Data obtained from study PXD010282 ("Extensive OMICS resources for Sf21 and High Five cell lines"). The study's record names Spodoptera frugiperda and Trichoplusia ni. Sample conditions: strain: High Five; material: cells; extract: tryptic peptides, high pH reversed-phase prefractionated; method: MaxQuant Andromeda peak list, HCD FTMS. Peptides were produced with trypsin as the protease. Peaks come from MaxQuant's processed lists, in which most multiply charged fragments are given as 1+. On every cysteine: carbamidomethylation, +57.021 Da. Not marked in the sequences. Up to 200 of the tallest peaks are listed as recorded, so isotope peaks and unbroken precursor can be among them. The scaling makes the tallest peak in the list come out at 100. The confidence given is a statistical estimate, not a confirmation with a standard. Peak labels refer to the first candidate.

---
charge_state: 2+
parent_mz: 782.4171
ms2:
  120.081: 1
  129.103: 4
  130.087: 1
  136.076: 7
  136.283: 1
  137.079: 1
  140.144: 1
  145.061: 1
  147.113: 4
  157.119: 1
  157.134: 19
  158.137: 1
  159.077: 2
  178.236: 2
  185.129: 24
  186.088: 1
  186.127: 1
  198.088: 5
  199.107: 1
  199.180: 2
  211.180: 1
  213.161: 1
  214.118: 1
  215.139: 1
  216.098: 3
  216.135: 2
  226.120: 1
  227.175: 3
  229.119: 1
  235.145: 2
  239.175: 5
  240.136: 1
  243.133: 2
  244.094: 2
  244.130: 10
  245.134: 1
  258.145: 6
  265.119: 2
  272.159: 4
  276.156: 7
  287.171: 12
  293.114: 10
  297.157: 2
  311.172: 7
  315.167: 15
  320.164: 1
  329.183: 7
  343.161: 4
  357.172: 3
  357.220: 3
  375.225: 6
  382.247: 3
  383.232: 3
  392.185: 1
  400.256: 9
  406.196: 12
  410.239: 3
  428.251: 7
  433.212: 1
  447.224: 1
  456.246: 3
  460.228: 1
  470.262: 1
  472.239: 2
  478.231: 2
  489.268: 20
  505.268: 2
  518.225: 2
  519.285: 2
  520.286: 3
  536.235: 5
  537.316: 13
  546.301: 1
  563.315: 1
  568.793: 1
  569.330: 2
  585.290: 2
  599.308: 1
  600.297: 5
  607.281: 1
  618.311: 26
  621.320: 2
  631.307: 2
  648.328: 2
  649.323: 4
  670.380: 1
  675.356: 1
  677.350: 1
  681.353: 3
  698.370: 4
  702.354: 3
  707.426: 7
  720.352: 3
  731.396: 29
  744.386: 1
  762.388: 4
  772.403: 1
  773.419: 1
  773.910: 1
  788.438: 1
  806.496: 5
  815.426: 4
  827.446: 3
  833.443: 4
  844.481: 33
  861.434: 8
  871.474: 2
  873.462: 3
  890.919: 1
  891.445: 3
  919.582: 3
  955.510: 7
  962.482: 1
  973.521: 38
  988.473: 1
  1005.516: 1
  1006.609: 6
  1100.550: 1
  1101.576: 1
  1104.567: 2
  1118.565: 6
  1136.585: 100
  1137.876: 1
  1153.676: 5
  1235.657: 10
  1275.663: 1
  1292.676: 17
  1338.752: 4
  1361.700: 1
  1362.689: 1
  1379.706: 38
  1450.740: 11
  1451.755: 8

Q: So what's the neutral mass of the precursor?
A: Neutral mass = 2 × (m/z − 1.00728) = 1562.820 Da.

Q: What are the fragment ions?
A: [(147.113, "y1"), (276.156, "y2"), (375.225, "y3"), (489.268, "y4"), (618.311, "y5"), (731.396, "y6"), (844.481, "y7"), (973.521, "y8"), (1136.585, "y9"), (568.793, "y9^2+"), (1235.657, "y10"), (1292.676, "y11"), (1379.706, "y12"), (1450.740, "y13"), (185.129, "b2"), (272.159, "b3"), (329.183, "b4"), (428.251, "b5"), (720.352, "b7"), (833.443, "b8"), (129.103, "y1-H2O"), (130.087, "y1-NH3"), (258.145, "y2-H2O"), (472.239, "y4-NH3"), (600.297, "y5-H2O"), (827.446, "y7-NH3"), (955.510, "y8-H2O"), (1118.565, "y9-H2O"), (1361.700, "y12-H2O"), (681.353, "y12-H2O^2+"), (311.172, "b4-H2O"), (410.239, "b5-H2O"), (702.354, "b7-H2O"), (815.426, "b8-H2O"), (157.134, "a2"), (400.256, "a5"), (773.419, "parent-H2O^2+"), (773.910, "parent-NH3^2+"), (145.061, "int. SG"), (159.077, "int. AS"), (198.088, "int. ASG-H2O"), (199.180, "int. LL-CO"), (214.118, "int. NV"), (215.139, "int. EL-CO"), (216.098, "int. ASG"), (226.120, "int. SGV-H2O"), (227.175, "int. LL"), (229.119, "int. VE"), (243.133, "int. EL"), (244.094, "int. EN"), (244.130, "int. SGV"), (265.119, "int. YE-CO"), (293.114, "int. YE"), (315.167, "int. ASGV"), (320.164, "int. GVY"), (343.161, "int. ENV"), (392.185, "int. VYE"), (406.196, "int. YEL"), (456.246, "int. LENV"), (470.262, "int. LLEN"), (505.268, "int. VYEL"), (519.285, "int. YELL"), (136.076, "Y immonium"), (137.079, "Y immonium iso1"), (158.137, "a2 iso1"), (245.134, "int. SGV iso1"), (1451.755, "y13 iso1")]

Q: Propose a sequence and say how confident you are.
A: IASGVYELLENVEK
Probability: 0.99

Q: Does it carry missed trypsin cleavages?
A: There are none.

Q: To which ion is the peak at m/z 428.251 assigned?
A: The ion at m/z 428.251 is b5, corresponding to the first 5 residues (IASGV), charge 1+.